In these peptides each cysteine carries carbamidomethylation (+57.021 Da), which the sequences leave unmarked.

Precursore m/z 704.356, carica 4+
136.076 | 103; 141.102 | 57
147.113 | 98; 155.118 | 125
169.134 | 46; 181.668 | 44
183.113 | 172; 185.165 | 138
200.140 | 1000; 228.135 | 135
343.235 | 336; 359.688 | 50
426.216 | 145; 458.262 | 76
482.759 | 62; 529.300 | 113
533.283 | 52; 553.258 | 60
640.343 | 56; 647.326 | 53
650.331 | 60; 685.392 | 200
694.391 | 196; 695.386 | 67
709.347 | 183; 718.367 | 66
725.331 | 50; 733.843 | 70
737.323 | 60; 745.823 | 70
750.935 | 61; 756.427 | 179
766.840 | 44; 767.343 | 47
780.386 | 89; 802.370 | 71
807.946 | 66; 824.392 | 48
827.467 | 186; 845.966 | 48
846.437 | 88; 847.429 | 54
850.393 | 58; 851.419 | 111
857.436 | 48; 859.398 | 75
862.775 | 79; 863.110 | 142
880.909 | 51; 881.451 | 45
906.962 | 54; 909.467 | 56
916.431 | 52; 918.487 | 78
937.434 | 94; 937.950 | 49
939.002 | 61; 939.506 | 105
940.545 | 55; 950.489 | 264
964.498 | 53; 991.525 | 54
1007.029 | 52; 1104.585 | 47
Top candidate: NLPAGHGLNAQTGVYEDLLAAGVADPVK + an aluminium ion in place of three protons (+23.958 Da) (site open)
Match confidence: possible, 40%
Observed mass: 2813.395 Da
Assignments:
136.076,Y immonium
147.113,y1
200.140,a2
228.135,b2
343.235,y3
426.216,y9++
482.759,y10++
533.283,int(PAGHGL)
553.258,y5
647.326,b7
709.347,y7
780.386,y8
851.419,y9
857.436,b9-NH3
863.110,y26+++
964.498,y10

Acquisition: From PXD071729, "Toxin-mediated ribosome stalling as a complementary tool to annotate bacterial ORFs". The material is from Mycobacterium tuberculosis H37Rv. Digestion protease: trypsin. Instrument of acquisition: Orbitrap Eclipse.